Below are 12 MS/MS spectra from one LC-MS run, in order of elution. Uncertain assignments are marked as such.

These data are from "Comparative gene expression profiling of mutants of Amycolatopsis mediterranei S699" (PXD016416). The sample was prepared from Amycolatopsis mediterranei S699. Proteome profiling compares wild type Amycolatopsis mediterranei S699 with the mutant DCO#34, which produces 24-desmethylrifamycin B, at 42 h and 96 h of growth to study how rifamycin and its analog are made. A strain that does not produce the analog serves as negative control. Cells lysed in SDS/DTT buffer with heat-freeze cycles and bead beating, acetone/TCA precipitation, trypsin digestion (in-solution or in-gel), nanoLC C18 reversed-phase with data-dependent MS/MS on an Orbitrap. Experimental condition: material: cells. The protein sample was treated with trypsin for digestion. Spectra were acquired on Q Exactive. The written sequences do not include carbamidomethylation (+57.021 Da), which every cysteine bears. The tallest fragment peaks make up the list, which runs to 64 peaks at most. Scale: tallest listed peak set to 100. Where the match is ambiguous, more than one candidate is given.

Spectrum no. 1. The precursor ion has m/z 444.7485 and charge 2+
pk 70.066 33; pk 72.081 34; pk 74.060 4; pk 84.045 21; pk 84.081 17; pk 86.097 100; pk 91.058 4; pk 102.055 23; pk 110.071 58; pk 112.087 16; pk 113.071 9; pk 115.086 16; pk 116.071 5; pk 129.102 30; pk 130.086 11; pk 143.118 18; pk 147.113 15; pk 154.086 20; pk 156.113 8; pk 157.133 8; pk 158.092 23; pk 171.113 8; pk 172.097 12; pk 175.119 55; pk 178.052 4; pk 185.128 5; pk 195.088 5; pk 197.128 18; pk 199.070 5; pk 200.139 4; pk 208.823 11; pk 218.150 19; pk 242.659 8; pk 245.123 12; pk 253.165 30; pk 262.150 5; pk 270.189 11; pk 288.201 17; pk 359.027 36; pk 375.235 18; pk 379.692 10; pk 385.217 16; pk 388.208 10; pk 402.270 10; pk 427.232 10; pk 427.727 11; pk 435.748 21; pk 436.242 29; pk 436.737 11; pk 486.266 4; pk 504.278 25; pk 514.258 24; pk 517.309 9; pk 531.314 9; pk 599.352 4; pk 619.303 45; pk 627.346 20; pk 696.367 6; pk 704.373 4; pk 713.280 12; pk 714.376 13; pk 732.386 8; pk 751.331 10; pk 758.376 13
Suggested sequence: LRDELSR - very high
Peak annotations:
84.05 Imm-E-H2O
86.10 Imm-L/I
102.06 Imm-E
112.09 Imm-R-NH3
158.09 y1-NH3
175.12 y1
245.12 y2-NH3
253.17 b2-NH3
262.15 y2
270.19 b2
375.24 y3
379.69 y6-NH3^2
385.22 b3
388.21 y6^2
435.75 parent-H2O^2
486.27 y4-H2O
504.28 y4
514.26 b4
599.35 a5
619.30 y5
627.35 b5
696.37 b6-H2O
714.38 b6
758.38 y6-NH3

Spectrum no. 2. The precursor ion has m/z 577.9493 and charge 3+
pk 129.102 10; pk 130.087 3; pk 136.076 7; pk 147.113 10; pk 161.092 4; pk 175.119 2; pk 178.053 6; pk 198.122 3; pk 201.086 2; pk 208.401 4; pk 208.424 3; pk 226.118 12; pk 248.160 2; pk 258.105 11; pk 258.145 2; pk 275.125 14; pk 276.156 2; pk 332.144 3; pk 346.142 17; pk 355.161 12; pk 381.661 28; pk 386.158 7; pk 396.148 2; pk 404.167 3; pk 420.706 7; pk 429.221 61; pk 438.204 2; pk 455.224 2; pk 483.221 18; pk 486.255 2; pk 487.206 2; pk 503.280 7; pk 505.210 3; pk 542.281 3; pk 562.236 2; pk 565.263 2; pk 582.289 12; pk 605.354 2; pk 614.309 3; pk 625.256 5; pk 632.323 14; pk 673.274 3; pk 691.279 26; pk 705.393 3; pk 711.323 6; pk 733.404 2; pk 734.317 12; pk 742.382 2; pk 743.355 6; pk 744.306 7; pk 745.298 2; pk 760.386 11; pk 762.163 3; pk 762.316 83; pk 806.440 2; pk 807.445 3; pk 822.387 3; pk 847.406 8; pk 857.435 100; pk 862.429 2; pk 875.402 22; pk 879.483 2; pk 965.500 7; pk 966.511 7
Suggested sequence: HHETGEALPQEQVEK - very high
Peak annotations:
129.10 y1-H2O
130.09 y1-NH3
147.11 y1
198.12 internal PQ-CO
201.09 internal EA
226.12 internal PQ
258.15 y2-H2O
275.13 b2
276.16 y2
346.14 b6^2
355.16 internal PQE
381.66 b7^2
386.16 b3-H2O
404.17 b3
420.71 y7-NH3^2
429.22 y7^2
438.20 b8^2
483.22 internal PQEQ
486.26 y4-NH3
487.21 b4-H2O
503.28 y4
505.21 b4
562.24 b5
582.29 internal PQEQV
614.31 y11^2
632.32 y5
673.27 b6-H2O
691.28 b6
734.32 a7
743.36 y6-NH3
744.31 b7-H2O
760.39 y6
762.32 b7
847.41 a8
857.44 y7
875.40 b8

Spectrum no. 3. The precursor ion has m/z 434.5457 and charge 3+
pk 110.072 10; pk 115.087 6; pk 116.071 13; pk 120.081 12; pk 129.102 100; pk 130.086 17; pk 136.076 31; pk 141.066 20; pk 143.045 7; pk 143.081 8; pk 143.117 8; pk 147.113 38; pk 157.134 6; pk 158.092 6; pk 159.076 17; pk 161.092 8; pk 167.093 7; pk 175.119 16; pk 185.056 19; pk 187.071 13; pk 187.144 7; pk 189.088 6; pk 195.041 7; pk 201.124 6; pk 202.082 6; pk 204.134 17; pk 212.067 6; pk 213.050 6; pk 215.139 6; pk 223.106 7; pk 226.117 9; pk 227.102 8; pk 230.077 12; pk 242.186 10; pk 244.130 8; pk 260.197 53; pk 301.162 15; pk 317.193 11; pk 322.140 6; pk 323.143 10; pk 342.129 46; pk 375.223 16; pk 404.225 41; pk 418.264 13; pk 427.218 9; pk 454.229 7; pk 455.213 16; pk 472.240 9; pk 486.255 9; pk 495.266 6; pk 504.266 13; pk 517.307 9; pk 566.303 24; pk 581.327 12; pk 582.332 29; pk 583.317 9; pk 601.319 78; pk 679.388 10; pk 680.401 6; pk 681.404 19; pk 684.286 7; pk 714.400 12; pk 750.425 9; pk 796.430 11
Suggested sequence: DNDDKLPEDLK - very high
Peak annotations:
129.10 y1-H2O
130.09 y1-NH3
147.11 y1
202.08 a2
212.07 b2-H2O
213.05 b2-NH3
230.08 b2
242.19 y2-H2O
260.20 y2
301.16 y5^2
342.13 internal PED
375.22 y3
455.21 internal LPED
472.24 internal DDKL
486.26 y4-H2O
504.27 y4
601.32 y5
684.29 b6-NH3
714.40 y6

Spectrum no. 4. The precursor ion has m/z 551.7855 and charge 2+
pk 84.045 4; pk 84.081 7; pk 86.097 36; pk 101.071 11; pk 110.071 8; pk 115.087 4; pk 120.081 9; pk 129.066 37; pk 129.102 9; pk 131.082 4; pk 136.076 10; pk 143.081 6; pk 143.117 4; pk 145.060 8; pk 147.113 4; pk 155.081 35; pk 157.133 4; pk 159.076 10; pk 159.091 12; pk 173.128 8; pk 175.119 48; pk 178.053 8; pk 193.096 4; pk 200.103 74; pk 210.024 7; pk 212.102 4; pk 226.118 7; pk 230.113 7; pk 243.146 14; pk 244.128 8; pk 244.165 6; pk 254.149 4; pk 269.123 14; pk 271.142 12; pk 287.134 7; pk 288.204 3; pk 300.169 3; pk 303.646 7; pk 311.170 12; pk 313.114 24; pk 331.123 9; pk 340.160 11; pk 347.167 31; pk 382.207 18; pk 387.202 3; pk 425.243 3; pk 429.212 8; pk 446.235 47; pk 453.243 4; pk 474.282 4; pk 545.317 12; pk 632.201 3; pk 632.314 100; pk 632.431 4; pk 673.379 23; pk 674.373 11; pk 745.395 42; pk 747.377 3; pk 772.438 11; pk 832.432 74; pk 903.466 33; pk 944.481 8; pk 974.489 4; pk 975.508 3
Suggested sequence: AGAASLWVGDR - very high
Peak annotations:
86.10 Imm-L/I
101.07 a2
115.09 internal AA-CO
129.07 b2
131.08 internal AS-CO
143.08 internal AA
159.08 internal AS
159.09 Imm-W
175.12 y1
200.10 b3
212.10 internal AAS-H2O
230.11 internal AAS
243.15 a4
271.14 b4
287.13 internal GAAS
300.17 internal LW
340.16 b5-H2O
347.17 y3
387.20 internal SLW
429.21 y4-NH3
446.24 y4
453.24 b6-H2O
632.31 y5
745.40 y6
832.43 y7
903.47 y8

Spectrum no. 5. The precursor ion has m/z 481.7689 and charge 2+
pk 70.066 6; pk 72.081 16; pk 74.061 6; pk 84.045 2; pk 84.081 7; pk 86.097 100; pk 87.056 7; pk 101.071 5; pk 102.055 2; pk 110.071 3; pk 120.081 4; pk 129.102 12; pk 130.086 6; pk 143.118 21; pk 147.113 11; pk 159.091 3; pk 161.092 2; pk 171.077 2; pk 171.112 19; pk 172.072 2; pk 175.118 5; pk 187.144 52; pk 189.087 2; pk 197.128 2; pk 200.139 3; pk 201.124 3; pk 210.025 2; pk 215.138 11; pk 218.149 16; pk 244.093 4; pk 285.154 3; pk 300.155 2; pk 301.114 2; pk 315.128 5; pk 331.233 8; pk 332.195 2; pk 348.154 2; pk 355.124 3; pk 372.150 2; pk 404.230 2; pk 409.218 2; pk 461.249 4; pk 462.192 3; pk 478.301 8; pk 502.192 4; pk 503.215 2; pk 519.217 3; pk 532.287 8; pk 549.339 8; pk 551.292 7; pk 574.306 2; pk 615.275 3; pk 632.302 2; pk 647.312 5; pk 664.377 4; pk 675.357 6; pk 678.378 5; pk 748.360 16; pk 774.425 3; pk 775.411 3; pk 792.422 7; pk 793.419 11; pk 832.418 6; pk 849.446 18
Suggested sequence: LGNEAFIAK - very high
Peak annotations:
84.05 Imm-E-H2O
84.08 Imm-K-NH3
86.10 Imm-L/I
87.06 Imm-N
102.06 Imm-E
120.08 Imm-F
129.10 y1-H2O
130.09 y1-NH3
143.12 a2
147.11 y1
171.11 b2
172.07 internal GN
200.14 y2-H2O
201.12 y2-NH3
218.15 y2
244.09 internal NE
285.15 b3
301.11 internal GNE
315.13 internal NEA
331.23 y3
332.20 internal AFI
348.15 internal EAF
372.15 internal GNEA
478.30 y4
549.34 y5
615.28 b6-NH3
632.30 b6
678.38 y6
792.42 y7
832.42 y8-NH3
849.45 y8
Probable co-eluting peptide: TLTDAGWAK (2+), giving b2 215.14, y3 404.23, y4 461.25, y5 532.29, y6 647.31, y7 748.36

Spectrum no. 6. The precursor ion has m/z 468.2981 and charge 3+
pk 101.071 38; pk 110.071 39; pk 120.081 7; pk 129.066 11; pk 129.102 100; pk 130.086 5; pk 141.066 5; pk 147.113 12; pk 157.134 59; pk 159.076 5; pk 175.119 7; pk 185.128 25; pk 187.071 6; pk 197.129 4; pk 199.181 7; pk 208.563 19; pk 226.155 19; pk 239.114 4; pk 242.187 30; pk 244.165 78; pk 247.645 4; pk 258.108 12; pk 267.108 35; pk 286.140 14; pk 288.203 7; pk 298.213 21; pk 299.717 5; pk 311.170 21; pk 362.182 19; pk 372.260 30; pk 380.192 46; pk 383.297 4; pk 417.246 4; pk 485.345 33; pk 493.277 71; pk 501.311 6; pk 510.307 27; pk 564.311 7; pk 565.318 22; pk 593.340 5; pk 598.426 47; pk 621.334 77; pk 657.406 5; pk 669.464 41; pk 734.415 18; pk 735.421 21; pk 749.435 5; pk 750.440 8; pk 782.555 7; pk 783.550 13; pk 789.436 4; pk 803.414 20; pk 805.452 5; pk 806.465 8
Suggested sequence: HEILQLALLKPK - very high
Peak annotations:
101.07 Imm-Q
110.07 Imm-H
129.10 y1-H2O
130.09 y1-NH3
147.11 y1
157.13 internal LA-CO
185.13 internal LA
226.16 y2-H2O
239.11 a2
242.19 internal LK
244.17 y2
267.11 b2
298.21 internal LAL
299.72 y5^2
311.17 b5^2
362.18 b3-H2O
372.26 y3
380.19 b3
485.35 y4
493.28 b4
593.34 a5
598.43 y5
621.33 b5
669.46 y6
734.42 b6
782.56 y7
805.45 b7

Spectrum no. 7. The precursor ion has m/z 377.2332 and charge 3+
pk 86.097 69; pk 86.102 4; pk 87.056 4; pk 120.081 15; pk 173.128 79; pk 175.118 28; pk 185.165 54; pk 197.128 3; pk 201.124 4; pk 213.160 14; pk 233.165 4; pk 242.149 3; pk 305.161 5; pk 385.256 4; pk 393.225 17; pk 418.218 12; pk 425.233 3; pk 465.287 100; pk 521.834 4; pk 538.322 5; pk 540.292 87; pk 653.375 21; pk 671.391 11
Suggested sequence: SLGALFRPLR - high
Peak annotations:
86.10 Imm-L/I
120.08 Imm-F
173.13 a2
175.12 y1
201.12 b2
242.15 internal LGA
385.26 y3
465.29 y8^2
521.83 y9^2
671.39 y5-NH3

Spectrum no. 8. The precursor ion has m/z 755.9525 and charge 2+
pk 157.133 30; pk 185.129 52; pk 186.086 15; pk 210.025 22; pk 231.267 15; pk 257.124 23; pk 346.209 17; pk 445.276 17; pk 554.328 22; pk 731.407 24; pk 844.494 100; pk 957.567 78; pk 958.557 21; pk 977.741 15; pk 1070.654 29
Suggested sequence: ALAGQLIIQSAVGAAK - high
Peak annotations:
157.13 a2
185.13 b2
186.09 internal GQ
257.12 internal AGQ
346.21 y4
445.28 y5
554.33 b6
731.41 y8
844.49 y9
957.57 y10
1070.65 y11

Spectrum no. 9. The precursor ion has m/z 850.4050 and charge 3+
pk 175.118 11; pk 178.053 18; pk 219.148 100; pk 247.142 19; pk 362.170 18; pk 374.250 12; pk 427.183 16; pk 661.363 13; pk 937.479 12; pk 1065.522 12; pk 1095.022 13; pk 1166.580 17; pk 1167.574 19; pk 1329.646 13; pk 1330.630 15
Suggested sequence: FVDPVDDGVYLYTQFETADAKR - high
Peak annotations:
175.12 y1
219.15 a2
247.14 b2
362.17 b3
374.25 y3
427.18 internal DPVD
661.36 y6
937.48 y8
1065.52 y9
1166.58 y10
1167.57 y10+i
1329.65 y11

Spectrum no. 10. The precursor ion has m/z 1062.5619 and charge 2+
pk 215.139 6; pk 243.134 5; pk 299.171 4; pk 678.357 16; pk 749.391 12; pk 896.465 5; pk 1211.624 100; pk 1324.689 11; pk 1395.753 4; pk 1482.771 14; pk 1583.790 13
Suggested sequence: EILGQTSALPFAFAPTGFTR - high
Peak annotations:
215.14 a2
243.13 b2
299.17 internal LGQ
678.36 y6
749.39 y7
896.47 y8
1211.62 y11
1324.69 y12
1395.75 y13
1482.77 y14

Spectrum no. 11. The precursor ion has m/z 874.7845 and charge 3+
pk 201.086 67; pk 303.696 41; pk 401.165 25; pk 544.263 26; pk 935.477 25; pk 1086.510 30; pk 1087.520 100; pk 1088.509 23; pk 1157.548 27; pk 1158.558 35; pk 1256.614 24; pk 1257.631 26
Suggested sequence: AEEALQLGIVDQVVAPDDVYAAAHK - low
Peak annotations:
201.09 b2
401.17 b4
1086.51 y10
1157.55 y11
1158.56 y11+i
1256.61 y12

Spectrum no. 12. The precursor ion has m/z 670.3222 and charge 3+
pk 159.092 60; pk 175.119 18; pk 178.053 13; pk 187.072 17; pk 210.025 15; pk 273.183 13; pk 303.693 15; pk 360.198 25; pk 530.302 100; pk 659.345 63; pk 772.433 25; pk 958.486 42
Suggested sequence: FAFNAGQEWGELEGIANR - high
Peak annotations:
159.09 Imm-W
175.12 y1
187.07 internal GE
360.20 y3
530.30 y5
659.35 y6
772.43 y7
958.49 y9